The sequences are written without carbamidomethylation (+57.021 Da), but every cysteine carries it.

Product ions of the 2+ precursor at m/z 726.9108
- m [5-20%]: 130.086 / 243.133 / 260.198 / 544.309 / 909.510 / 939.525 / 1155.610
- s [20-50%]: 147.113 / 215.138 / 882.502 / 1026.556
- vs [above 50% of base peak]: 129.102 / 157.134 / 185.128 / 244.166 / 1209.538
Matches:
#1 AIIESGPLQAQTPK	90%
Chemical formula: C64H109N17O21
Observed mass: 1451.807 Da
Order not fixed by the main ion series: A1-I2, P7-Q9, A10-T12
Assigned peaks: 129.102 = y1-H2O, 130.086 = y1-NH3, 147.113 = y1, 157.134 = a2, 185.128 = b2, 215.138 = int IE-CO, 243.133 = int IE, 244.166 = y2, 544.309 = y5, 882.502 = y8, 909.510 = b9, 939.525 = y9, 1026.556 = y10, 1155.610 = y11

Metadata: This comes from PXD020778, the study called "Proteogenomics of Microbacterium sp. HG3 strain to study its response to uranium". The sample was sourced from Microbacterium sp. Recorded for this sample: strain: HG3. Protein cleavage by trypsin. Data acquired on Q Exactive HF.